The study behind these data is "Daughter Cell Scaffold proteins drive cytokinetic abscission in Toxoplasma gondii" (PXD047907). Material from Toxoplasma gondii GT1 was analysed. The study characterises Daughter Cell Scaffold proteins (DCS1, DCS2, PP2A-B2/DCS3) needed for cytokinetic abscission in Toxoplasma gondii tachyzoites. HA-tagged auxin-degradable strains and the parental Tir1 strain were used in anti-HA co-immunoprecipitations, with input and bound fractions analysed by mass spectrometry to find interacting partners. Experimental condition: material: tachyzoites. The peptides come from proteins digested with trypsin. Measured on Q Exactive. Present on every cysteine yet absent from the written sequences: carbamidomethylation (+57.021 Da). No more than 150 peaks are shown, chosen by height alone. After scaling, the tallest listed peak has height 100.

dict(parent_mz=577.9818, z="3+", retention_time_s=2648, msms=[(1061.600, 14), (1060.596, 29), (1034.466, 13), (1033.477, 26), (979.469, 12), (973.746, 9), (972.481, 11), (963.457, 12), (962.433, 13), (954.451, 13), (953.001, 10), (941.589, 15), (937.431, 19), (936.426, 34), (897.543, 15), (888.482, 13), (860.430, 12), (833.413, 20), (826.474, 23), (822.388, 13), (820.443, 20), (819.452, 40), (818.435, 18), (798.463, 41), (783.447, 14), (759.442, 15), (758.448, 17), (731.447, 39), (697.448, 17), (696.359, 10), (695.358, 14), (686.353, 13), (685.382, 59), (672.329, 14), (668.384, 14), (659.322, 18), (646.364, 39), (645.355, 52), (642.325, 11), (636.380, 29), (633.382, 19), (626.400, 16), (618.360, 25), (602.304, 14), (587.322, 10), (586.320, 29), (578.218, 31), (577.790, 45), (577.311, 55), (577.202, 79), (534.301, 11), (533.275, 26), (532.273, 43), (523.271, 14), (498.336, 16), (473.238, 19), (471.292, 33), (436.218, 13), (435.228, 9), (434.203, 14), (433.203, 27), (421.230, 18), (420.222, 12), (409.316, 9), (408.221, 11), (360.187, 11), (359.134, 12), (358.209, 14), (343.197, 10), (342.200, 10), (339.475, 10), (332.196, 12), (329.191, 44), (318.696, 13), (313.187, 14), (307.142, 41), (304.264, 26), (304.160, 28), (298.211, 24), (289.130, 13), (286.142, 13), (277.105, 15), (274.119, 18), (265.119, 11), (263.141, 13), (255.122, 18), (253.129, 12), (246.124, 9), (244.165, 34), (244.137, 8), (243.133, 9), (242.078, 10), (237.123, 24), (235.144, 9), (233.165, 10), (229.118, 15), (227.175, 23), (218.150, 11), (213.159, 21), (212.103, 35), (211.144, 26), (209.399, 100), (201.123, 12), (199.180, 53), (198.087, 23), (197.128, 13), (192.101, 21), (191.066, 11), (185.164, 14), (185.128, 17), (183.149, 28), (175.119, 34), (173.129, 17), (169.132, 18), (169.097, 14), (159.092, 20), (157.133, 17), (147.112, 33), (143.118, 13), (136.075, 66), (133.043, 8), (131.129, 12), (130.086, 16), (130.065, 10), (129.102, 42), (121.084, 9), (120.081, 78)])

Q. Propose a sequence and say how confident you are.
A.
#1 YTPNPVYVIVDINPK [0.99]

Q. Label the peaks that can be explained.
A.
y1+	147.112
y2+	244.165
y3+	358.209
y4+	471.292
y5+	586.320
y6+	685.382
y6++	343.197
y7+	798.463
y8+	897.543
y9+	1060.596
b2+	265.119
b6+	672.329
y1-H2O+	129.102
y1-NH3+	130.086
a2+	237.123
imm(Y)	136.075
y5+ isotope	587.322
y9+ isotope	1061.600

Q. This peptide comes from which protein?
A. Mov34/MPN/PAD-1 family protein (TGGT1_269250, A0A125YH11), residues 141 to 155.